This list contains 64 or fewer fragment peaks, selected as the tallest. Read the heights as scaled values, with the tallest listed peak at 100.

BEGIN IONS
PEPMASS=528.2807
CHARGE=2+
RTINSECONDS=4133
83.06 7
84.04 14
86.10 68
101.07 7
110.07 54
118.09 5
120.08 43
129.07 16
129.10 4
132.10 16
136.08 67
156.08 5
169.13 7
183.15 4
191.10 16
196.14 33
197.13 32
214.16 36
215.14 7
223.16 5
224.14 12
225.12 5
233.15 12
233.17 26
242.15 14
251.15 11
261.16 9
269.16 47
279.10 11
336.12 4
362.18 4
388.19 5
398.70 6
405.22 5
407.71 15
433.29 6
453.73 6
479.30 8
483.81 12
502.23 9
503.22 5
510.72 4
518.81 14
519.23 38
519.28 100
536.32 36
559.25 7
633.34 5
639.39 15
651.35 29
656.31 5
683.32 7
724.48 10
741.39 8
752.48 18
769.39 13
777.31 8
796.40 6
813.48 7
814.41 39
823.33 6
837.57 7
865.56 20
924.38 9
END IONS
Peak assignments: p-H2O++ (519.28), L/I immonium (86.10), Y immonium (136.08), H immonium (110.07), y2 (269.16), y7 (814.41), a2 (214.16), y5 (536.32), y6 (651.35), y1 (132.10), y7++ (407.71), b2 (242.15), Q-NH3 immonium (84.04), b7-H2O (769.39), b2-H2O (224.14), internal-YD (279.10), y2-H2O (251.15), b4-H2O (502.23), y4 (479.30), a1 (101.07), b5-H2O (559.25), b8-H2O++ (453.73), y7-H2O++ (398.70), y7-H2O (796.40), y6-H2O (633.34), b2-NH3 (225.12), internal-GPIH (405.22), b4-NH3 (503.22), b6-H2O (656.31), b3-NH3 (388.19), internal-YDG (336.12)
Candidates: {"QIYDGPIHL": "99%"}
PTMs: none | Molecular formula: C49H74N12O14 | Monoisotopic mass: 1054.5447 Da | Precursor error: +2.0 ppm | Cleavages seen: 6 of 8 | Source protein: Cell surface hyaluronidase CEMIP2 (CEMIP2, Q9UHN6) | Order not shown by the fragments: Q1-I2, P6-I7

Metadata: The biological source of the sample is Homo sapiens. Experimental condition: run type: fraction series; strain: SK-N-MC expressing HLA-A*02:01; material: cells; health: Ewing sarcoma; treatment: interferon gamma; dose: 100 IU/mL; time: 24 h; extract: HLA class I peptides (bb7.2 immunoprecipitation); fraction: 3. No protease was used to prepare these peptides. The spectra come from Orbitrap Fusion, and fragmentation was by HCD.